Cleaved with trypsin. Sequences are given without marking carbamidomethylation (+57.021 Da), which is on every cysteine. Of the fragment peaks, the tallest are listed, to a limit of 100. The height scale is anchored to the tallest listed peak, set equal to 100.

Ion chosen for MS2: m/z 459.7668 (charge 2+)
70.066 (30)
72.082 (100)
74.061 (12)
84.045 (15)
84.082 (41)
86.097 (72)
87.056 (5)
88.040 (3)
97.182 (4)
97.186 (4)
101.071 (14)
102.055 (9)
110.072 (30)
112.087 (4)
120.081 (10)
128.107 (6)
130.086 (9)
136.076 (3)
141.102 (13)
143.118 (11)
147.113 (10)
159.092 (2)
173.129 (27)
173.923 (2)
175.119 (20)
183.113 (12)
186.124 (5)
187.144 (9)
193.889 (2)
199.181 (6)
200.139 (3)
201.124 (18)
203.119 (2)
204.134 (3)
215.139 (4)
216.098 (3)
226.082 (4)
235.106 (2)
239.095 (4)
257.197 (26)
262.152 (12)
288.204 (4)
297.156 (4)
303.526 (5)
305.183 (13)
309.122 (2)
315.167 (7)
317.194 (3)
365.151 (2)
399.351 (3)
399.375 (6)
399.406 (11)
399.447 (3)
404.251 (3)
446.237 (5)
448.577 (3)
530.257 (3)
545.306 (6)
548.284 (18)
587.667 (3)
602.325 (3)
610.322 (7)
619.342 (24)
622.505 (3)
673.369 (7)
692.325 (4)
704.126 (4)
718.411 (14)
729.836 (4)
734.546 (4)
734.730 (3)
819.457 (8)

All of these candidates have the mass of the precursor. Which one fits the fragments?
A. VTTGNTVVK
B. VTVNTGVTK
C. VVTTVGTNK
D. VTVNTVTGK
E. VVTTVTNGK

Result: D, VTVNTVTGK.

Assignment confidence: 99%
Identified fragments: imm(V) (72.082), imm(K-NH3) (84.082), a2 (173.129), y6 (619.342), b2 (201.124), y7 (718.411), y3 (305.183), b2-H2O (183.113), imm(T) (74.061), y1 (147.113), y1-NH3 (130.086), y8 (819.457), TVN internal (315.167), y2-H2O (186.124), imm(N) (87.056), TVN-H2O internal (297.156), y4 (404.251), y2 (204.134)